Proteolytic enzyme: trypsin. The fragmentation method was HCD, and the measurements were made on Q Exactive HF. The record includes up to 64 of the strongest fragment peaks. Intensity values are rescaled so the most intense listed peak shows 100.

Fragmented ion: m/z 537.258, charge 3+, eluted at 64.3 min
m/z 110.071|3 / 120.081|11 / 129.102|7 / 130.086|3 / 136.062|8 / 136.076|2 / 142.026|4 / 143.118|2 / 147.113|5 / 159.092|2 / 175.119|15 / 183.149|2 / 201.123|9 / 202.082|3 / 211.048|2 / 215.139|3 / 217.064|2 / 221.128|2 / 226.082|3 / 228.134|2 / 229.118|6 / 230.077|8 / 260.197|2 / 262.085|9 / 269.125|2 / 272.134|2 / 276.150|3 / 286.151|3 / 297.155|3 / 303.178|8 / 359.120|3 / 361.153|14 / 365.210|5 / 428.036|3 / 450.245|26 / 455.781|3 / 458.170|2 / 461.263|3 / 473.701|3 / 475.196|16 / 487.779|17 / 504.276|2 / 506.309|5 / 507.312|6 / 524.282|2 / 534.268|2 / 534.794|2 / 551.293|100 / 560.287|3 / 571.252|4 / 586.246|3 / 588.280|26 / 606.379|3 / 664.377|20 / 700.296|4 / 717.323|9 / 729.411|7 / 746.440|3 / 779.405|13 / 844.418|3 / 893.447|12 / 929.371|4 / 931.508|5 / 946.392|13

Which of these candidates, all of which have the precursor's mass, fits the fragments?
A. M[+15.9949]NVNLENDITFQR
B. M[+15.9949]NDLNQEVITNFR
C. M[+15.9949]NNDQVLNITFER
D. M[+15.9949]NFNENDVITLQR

Choice A (M[+15.9949]NVNLENDITFQR). Looking at matched b and y ions, we get 14 for A, 2 for B, 3 for C and 3 for D.

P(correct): 99%
Annotation:
120.081 → F immonium
175.119 → y1+
201.123 → int. DI-CO
202.082 → int. ND-CO
215.139 → int. IT
228.134 → int. NL
229.118 → int. DI
230.077 → int. ND
262.085 → b2+
276.150 → y4++
286.151 → y2-NH3+
297.155 → b3-CH4SO+
303.178 → y2+
359.120 → int. END
361.153 → b3+
450.245 → y3+
458.170 → b4-NH3+
475.196 → b4+
524.282 → b5-CH4SO+
534.268 → y4-NH3+
551.293 → y4+
560.287 → a5+
571.252 → b5-NH3+
588.280 → b5+
664.377 → y5+
700.296 → b6-NH3+
717.323 → b6+
779.405 → y6+
893.447 → y7+
929.371 → b8-NH3+
946.392 → b8+